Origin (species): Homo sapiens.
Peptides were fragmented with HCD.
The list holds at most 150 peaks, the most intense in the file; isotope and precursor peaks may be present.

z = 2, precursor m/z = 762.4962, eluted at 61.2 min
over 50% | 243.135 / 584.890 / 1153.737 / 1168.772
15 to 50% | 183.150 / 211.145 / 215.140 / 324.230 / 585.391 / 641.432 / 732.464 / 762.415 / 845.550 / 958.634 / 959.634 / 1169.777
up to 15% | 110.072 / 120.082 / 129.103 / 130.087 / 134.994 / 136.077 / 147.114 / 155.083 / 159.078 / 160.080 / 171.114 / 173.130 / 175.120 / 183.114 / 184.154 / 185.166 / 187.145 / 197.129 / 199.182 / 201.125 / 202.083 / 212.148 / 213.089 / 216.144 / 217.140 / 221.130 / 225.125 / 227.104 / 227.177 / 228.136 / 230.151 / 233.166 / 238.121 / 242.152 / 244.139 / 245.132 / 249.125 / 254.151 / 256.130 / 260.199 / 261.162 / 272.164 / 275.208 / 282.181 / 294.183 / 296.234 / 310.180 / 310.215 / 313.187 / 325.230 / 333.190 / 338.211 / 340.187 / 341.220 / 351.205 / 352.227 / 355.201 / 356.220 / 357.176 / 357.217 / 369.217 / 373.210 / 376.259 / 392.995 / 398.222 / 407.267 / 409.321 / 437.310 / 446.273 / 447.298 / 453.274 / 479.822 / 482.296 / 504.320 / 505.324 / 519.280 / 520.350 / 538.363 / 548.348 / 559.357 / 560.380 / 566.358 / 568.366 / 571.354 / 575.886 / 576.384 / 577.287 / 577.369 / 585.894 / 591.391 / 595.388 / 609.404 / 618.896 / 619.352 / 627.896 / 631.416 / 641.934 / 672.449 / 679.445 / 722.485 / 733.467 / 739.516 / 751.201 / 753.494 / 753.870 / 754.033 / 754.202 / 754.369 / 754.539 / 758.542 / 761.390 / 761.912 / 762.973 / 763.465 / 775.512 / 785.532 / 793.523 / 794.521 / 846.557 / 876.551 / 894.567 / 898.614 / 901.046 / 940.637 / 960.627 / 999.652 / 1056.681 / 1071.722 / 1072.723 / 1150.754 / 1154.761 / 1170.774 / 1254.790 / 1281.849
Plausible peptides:
#1 ELLPIILTALATKK (firm)
Mods: none | Formula: C72H130N16O19 | Calculated mass: 1522.9698 Da | Intensity explained: 67% | Backbone bonds with an ion: 12 of 13 | Protein: Fanconi anemia group I protein (FANCI, Q9NVI1) | Protein positions: 128-141 | Protein's organism: Homo sapiens
Peak identities:
y1	147.11
y2	275.21
y3	376.26
y4	447.30
y5	560.38
y6	631.42
y7	732.46
y8	845.55
y9	958.63
y9 2+	479.82
y10	1071.72
y11	1168.77
y11 2+	584.89
y12	1281.85
y12 2+	641.43
b2	243.14
b3	356.22
b4	453.27
b5	566.36
b6	679.45
y1-H2O	129.10
y1-NH3	130.09
y11-H2O	1150.75
y11-H2O 2+	575.89
b2-H2O	225.13
b3-H2O	338.21
b5-H2O	548.35
a2	215.14
a5	538.36
precursor-H2O 2+	753.49
LP-CO internal	183.15
LL-CO internal	199.18
LP internal	211.15
LL internal	227.18
TK internal	230.15
LLP internal	324.23
TALA internal	357.22
PIILTA internal	609.40
LP-CO internal isotope	184.15
LP internal isotope	212.15
a2 isotope	216.14
b2 isotope	244.14
LLP internal isotope	325.23
y11-H2O 2+ isotope	576.38
y11 2+ isotope	585.39
y11 2+ 2nd isotope	585.89
y12 2+ isotope	641.93
y7 isotope	733.47
y8 isotope	846.56
y9 isotope	959.63
y10 isotope	1072.72
y11 isotope	1169.78
y11 2nd isotope	1170.77